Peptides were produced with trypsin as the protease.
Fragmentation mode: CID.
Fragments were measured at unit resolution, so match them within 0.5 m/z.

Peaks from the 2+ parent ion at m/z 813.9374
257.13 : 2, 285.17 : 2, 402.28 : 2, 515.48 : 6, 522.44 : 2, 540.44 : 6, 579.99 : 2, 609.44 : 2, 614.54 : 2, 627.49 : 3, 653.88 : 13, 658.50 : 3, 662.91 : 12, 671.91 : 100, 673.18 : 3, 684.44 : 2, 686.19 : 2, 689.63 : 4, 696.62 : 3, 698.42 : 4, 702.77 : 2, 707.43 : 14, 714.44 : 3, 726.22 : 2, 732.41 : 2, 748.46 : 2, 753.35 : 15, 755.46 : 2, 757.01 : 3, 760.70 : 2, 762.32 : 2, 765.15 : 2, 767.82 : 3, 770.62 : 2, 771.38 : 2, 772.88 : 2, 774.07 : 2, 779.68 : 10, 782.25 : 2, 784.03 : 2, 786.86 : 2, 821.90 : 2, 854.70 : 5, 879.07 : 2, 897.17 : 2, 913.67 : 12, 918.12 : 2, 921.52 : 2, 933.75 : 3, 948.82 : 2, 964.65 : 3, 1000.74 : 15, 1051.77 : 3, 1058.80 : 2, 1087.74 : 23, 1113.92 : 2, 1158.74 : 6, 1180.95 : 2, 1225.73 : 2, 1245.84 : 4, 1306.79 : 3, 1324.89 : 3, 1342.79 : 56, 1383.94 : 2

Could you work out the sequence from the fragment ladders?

The neutral mass calculated from the precursor m/z 813.9374 and charge 2+ is 1625.860 Da.

The y ladder begins at 19.018 (water plus a proton) and is read from the C-terminus:
y ion 402.28: +383.26 = a gap of unknown composition
y ion 515.48: +113.20 = L/I
y ion 614.54: +99.06 = V
y ion 913.67: +299.13 = a gap (could be L/I + W, in either order)
y ion 1000.74: +87.07 = S
y ion 1087.74: +87.00 = S
y ion 1158.74: +71.00 = A
y ion 1245.84: +87.10 = S
y ion 1342.79: +96.95 = P
Last y ion to whole peptide (MH+): 284.08 = a gap (could be F + H, or H + M(+15.99), or K/Q + R, in either order)

b ladder, starting at 1.007 for a proton, read from the N-terminus:
b ion 285.17: +284.16 = a gap (could be F + H, or H + M(+15.99), or K/Q + R, in either order)
b ion 540.44: +255.27 = a gap (could be R + V, in either order)
b ion 627.49: +87.05 = S
b ion 714.44: +86.95 = S
b ion 1225.73: +511.29 = a gap of unknown composition
b ion 1383.94: +158.21 = a gap (could be A + S, or G + T, in either order)
The gap from the last b ion to the whole peptide (MH+, less water) is 224.92, which corresponds to a gap (could be K/Q + P, in either order)

Combined: {284.16}PSASS{299.13}VL{158.21}{224.92}. These steps give only the mass of each gap. I and L are not distinguished.

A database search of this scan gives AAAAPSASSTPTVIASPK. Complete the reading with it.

AAAA accounts for the 284.16 gap (calc. 284.148).
TPT accounts for the 299.13 gap (calc. 299.148).
AS accounts for the 158.21 gap (calc. 158.069).
PK accounts for the 224.92 gap (calc. 225.148).
Its calculated mass is 1625.862 Da, and the precursor gives 1625.860.

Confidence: 99%
Fragment matches: 285.17 (b4) | 402.28 (y4) | 515.48 (y5) | 522.44 (b7-H2O) | 540.44 (b7) | 579.99 (y12++) | 609.44 (b8-H2O) | 614.54 (y6) | 627.49 (b8) | 662.91 (y14-H2O++) | 671.91 (y14++) | 707.43 (y15++) | 714.44 (b9) | 913.67 (y9) | 1000.74 (y10) | 1087.74 (y11) | 1158.74 (y12) | 1225.73 (b14) | 1245.84 (y13) | 1324.89 (y14-H2O) | 1342.79 (y14) | 1383.94 (b16)